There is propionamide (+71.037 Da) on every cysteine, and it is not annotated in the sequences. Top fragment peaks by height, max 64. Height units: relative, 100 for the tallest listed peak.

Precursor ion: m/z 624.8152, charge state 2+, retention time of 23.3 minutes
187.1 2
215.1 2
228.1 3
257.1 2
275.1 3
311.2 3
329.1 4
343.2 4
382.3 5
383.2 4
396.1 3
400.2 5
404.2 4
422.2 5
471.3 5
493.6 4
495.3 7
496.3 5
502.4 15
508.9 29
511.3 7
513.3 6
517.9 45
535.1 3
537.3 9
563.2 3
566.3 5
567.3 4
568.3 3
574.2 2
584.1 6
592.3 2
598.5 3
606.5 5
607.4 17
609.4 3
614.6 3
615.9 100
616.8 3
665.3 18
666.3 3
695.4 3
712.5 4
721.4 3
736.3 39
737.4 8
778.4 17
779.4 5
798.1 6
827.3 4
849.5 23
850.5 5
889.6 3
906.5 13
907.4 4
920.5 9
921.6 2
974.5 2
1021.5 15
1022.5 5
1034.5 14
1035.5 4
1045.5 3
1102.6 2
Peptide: TIQQGVSMEAGK
Match probability: 0.99
Monoisotopic mass: 1247.6180 Da
Share of listed intensity explained: 50%
Cleavages seen: 9 of 11
Ion assignments: 215.1 -> b2, 257.1 -> y3-H2O, 275.1 -> y3, 343.2 -> b3, 404.2 -> y4, 471.3 -> b4, 508.9 -> y10-H2O(2+), 511.3 -> b5-NH3, 517.9 -> y10(2+), 535.1 -> y5, 609.4 -> b6-H2O, 615.9 -> parent-H2O(2+), 721.4 -> y7, 778.4 -> y8, 779.4 -> y8+i, 827.3 -> b8-H2O, 906.5 -> y9, 907.4 -> y9+i, 974.5 -> b9, 1034.5 -> y10, 1035.5 -> y10+i, 1045.5 -> b10, 1102.6 -> b11

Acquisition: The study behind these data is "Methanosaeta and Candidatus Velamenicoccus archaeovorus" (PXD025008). The sample: run type: fraction series; organism: Methanosaeta and Candidatus Velamenicoccus archaeovorus (enrichment culture); material: cells; medium: methanogenic medium with limonene as carbon source; fraction: gel slice 10. Protein digestion was performed with trypsin. The instrument in this experiment was LTQ Orbitrap Velos; ions were fragmented by CID. Fragment m/z values are accurate only to about 0.5.